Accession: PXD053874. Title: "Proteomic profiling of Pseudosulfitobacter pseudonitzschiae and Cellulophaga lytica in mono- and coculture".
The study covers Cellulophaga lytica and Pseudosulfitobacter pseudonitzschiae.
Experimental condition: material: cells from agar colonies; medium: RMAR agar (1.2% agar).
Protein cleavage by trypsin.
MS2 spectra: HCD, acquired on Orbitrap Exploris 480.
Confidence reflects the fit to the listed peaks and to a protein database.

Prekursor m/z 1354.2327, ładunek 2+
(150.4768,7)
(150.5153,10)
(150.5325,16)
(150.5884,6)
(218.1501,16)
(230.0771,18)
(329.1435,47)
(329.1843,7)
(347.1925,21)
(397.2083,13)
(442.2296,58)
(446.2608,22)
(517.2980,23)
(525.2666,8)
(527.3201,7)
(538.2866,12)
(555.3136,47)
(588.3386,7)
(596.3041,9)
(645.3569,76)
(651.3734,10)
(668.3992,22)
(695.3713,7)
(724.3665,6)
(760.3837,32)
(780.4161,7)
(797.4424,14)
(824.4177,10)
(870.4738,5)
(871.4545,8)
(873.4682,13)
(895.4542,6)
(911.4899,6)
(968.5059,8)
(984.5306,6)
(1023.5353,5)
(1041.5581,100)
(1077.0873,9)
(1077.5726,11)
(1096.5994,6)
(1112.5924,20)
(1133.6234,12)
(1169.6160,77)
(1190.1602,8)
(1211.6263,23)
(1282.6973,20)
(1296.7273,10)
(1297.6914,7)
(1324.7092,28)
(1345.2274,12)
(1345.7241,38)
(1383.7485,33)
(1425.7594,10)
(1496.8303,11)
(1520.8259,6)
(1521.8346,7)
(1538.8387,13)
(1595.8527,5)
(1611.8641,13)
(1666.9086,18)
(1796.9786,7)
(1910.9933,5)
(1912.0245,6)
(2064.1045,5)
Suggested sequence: DNVLLLENGKDITIGAPAIDGAAVEAK, probability 0.99
Elemental formula: C118H199N31O41; Matched intensity: 87%; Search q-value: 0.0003; Protein match: Large ribosomal subunit protein bL21 (rplU, F0RE87); Species: Cellulophaga lytica; Neutral mass: 2706.451 Da; Specificity: one end was not made by the enzyme; Stretches of unproven order: P17-A18, A26-K27
Fragment annotation: 218.1501 y2, 230.0771 b2, 329.1435 b3, 329.1843 y3-18, 347.1925 y3, 397.2083 internal-PAID, 442.2296 b4, 446.2608 y4, 517.2980 y5, 525.2666 internal-PAIDGA, 527.3201 a5, 538.2866 b5-17, 555.3136 b5, 588.3386 y6, 645.3569 y7, 651.3734 b6-17, 668.3992 b6, 760.3837 y8, 780.4161 b7-17, 797.4424 b7, 870.4738 y18^2, 873.4682 y9, 911.4899 b8, 968.5059 b9, 1041.5581 y11, 1096.5994 b10, 1112.5924 y12, 1133.6234 y23^2, 1169.6160 y13, 1190.1602 y24^2, 1211.6263 b11, 1282.6973 y14, 1296.7273 y26^2, 1324.7092 b12, 1345.2274 precursor-18^2, 1345.7241 precursor-17^2, 1383.7485 y15, 1425.7594 b13, 1496.8303 y16, 1520.8259 b14-18, 1521.8346 b14-18 M+1, 1538.8387 b14, 1595.8527 b15, 1611.8641 y17, 1666.9086 b16, 1796.9786 y19